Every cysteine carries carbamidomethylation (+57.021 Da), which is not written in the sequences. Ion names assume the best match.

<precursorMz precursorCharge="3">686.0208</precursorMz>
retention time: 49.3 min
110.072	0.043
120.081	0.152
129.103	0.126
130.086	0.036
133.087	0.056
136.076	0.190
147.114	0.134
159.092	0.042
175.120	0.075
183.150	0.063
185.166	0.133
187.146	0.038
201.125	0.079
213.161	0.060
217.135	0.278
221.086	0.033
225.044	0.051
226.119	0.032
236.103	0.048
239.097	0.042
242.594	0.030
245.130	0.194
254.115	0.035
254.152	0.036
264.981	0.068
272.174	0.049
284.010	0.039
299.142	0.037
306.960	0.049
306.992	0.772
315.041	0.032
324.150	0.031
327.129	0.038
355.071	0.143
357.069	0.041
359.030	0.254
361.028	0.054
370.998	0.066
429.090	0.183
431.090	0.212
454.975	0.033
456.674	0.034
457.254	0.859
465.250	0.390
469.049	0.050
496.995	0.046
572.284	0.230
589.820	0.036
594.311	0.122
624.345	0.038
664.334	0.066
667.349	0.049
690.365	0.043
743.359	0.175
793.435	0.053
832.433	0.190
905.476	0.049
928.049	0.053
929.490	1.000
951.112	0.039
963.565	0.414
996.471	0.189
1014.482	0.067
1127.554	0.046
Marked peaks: 175.120: y1 +R, 457.254: y4 +PNA, 572.284: y5 +D, 832.433: y7 +FL, 929.490: y8 +P, 465.250: y8^2+, 213.161: b2 +LV, 743.359: b7, 1014.482: b10 +PSS, 1127.554: b11 +L, 667.349: y6-H2O, 996.471: b10-H2O, 185.166: a2, 201.125: int SL, 217.135: int PF-CO, 245.130: int PF, 327.129: int DPN, 120.081: immonium F
Leading candidate: LVQN[Deamidated]GTEPSSLPFLDPNAR [0.80]; or LVQ[Deamidated]NGTEPSSLPFLDPNAR [0.05]
From protein: Multifunctional protein CAD (CAD, P27708)
Taxon: Homo sapiens

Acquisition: Sample: Homo sapiens. Cleavage enzyme: trypsin. Fragmentation | HCD.